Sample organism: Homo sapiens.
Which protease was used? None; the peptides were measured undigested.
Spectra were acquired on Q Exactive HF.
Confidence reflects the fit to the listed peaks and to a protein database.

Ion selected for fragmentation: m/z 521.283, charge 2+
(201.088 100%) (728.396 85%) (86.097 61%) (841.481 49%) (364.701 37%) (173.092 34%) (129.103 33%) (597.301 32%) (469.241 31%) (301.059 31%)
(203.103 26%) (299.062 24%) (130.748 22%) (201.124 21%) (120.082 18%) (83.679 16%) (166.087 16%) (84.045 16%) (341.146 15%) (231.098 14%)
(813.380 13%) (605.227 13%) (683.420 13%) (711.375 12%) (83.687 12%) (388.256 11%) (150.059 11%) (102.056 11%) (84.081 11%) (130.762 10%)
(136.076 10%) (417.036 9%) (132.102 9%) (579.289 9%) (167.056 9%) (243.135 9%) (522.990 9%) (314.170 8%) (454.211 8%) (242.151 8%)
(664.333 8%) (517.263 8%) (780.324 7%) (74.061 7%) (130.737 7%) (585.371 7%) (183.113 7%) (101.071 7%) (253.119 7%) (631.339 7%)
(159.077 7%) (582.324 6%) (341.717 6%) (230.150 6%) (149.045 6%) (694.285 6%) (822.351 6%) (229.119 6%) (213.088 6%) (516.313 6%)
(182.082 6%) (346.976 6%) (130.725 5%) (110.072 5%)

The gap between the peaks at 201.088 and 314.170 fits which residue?
The residue matching the gap of 113.082 is leucine or isoleucine (L/I), residue mass 113.084.

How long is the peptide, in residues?
Number of residues: 9.

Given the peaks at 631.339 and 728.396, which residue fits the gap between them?
The distance between the peaks is 97.057, which fits the residue mass of proline (P), 97.053.

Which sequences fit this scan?
#1 AELPDQKQL	0.99

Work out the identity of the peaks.
201.088 b2
728.396 y6
86.097 imm(L/I)
841.481 y7
364.701 y6^2
173.092 a2
597.301 int. PDQKQ
469.241 int. PDQK
84.045 imm(E-H2O)
341.146 int. PDQ
711.375 y6-NH3
388.256 y3
102.056 imm(E)
84.081 imm(K-NH3)
132.102 y1
243.135 y2-NH3
314.170 b3
242.151 y2-H2O
101.071 imm(Q)
631.339 y5
213.088 int. PD
516.313 y4

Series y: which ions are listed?
y1, y3, y4, y5, y6 and y7.